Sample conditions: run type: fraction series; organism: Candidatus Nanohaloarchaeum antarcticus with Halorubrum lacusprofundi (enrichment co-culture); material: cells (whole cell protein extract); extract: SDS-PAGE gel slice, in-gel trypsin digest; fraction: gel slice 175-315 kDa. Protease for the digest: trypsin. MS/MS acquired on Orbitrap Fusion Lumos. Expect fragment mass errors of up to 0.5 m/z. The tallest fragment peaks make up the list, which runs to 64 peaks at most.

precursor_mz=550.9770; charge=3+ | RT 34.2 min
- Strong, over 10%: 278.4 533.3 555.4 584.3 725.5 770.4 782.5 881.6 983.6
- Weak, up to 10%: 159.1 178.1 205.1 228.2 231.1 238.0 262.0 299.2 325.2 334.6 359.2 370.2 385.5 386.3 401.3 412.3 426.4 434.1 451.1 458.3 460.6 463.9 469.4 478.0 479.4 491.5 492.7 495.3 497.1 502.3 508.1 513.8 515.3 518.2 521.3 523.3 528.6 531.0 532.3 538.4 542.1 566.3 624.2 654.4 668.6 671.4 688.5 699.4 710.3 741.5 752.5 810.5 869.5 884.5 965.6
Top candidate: VQAAVDE[+57.0215]VGGLPVIAR - 85%; else VQAAVD[+57.0215]EVGGLPVIAR - 5%
Localization is not certain.
Modified residues: carbamidomethylation on E7; Chemical formula: C72H123N21O23; Calculated monoisotopic mass: 1649.9101 Da; Matched intensity: 57%; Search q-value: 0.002; Precursor neutral mass: 1649.909 Da; Order not fixed by the main ion series: V1-A3, I14-R16
Explained peaks (best match): 359.2 (y(3)), 458.3 (y(4)), 555.4 (y(5)), 278.4 (y(5) 2+), 725.5 (y(7)), 782.5 (y(8)), 881.6 (y(9)), 299.2 (b(3)), 370.2 (b(4)), 469.4 (b(5)), 584.3 (b(6)), 770.4 (b(7)), 869.5 (b(8)), 983.6 (b(10)), 538.4 (y(5)-NH3), 566.3 (b(6)-H2O)